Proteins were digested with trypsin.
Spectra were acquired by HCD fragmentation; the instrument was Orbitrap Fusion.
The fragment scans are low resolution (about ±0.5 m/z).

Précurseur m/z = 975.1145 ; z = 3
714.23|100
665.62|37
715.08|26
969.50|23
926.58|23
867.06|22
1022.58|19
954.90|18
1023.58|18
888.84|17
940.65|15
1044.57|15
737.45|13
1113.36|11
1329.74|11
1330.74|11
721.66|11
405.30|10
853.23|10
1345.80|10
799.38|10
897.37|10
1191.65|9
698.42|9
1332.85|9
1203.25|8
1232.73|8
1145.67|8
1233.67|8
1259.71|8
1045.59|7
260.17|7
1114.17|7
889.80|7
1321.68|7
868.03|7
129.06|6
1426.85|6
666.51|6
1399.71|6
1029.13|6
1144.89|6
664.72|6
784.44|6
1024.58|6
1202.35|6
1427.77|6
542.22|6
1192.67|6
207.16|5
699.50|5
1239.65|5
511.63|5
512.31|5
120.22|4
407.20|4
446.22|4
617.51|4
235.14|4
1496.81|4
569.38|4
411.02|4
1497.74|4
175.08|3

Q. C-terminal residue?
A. That is lysine (K).

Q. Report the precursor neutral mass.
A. With 1.00728 as the proton mass, (m/z − 1.00728) × 3 = 2922.322 Da.

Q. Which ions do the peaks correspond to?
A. [(260.17, "y(2)"), (446.22, "y(4)"), (784.44, "y(7)"), (1044.57, "y(9)"), (1191.65, "y(10)"), (721.66, "y(12)++"), (1144.89, "y(19)++"), (897.37, "y(23)+++"), (235.14, "b(2)"), (407.20, "b(4)"), (867.06, "b(15)++"), (940.65, "b(16)++"), (714.23, "b(18)+++"), (1239.65, "b(21)++"), (1332.85, "b(23)++"), (888.84, "b(23)+++"), (129.06, "y(1)-H2O"), (207.16, "a(2)"), (926.58, "b(24)+++ or y(24)+++"), (969.50, "precursor-H2O+++"), (1045.59, "y(9) isotope"), (1192.67, "y(10) isotope")]

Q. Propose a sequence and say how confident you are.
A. FSGDLDDQTCREDLHFLFSNHGEIK (99%)